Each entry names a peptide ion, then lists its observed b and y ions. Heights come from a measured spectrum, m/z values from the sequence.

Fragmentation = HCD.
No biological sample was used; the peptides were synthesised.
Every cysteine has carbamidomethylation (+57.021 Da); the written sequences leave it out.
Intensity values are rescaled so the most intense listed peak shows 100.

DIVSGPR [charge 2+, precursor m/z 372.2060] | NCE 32
175.119 5 = y1+
229.118 21 = b2+
258.150 1 = y5++
272.172 2 = y2+
328.187 1 = b3+
329.193 12 = y3+
416.225 65 = y4+
515.294 100 = y5+

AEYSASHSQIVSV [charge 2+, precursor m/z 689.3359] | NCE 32
118.086 16 = y1+
201.087 34 = b2+
205.118 100 = y2+
304.187 6 = y3+
364.150 5 = b3+
417.175 1 = b8++
451.182 3 = b4+
481.204 12 = b9++
522.219 1 = b5+
537.746 4 = b10++
609.251 2 = b6+
746.310 11 = b7+
833.342 16 = b8+
927.489 1 = y9+
961.401 97 = b9+
1014.521 4 = y10+
1074.485 94 = b10+
1173.553 29 = b11+
1177.585 3 = y11+
1260.585 1 = b12+

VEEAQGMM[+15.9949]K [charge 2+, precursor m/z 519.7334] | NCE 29
147.113 31 = y1+
229.118 89 = b2+
294.148 10 = y2+
341.157 5 = y6++
358.161 17 = b3+
425.189 3 = y3+
429.198 6 = b4+
482.210 40 = y4+
610.269 21 = y5+
681.306 42 = y6+
810.348 100 = y7+
939.391 37 = y8+

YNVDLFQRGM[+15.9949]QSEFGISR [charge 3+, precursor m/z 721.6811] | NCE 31
175.119 36 = y1+
278.114 100 = b2+
579.325 10 = y5+
642.312 14 = y11++
706.341 37 = y12++
708.367 13 = y6+
779.875 47 = y13++
795.400 18 = y7+
836.417 41 = y14++
893.931 67 = y15++
943.465 57 = y16++
1000.486 24 = y17++

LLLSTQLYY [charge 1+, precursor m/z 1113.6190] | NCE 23
182.081 1 = y1+
227.175 3 = b2+
340.259 6 = b3+
345.145 2 = y2+
427.292 4 = b4+
458.229 2 = y3+
528.339 4 = b5+
586.287 16 = y4+
656.398 76 = b6+
687.335 9 = y5+
769.482 100 = b7+
774.367 7 = y6+
887.451 11 = y7+
932.545 68 = b8+
1000.535 1 = y8+

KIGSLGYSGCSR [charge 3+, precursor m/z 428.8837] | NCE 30
175.119 7 = y1+
211.594 4 = y3++
240.105 4 = y4++
242.186 1 = b2+
262.151 14 = y2+
283.621 11 = y5++
299.208 2 = b3+
365.153 1 = y6++
386.240 8 = b4+
422.182 22 = y3+
479.203 67 = y4+
499.324 5 = b5+
556.345 40 = b6+
566.235 100 = y5+
719.409 11 = b7+
729.298 9 = y6+
786.320 6 = y7+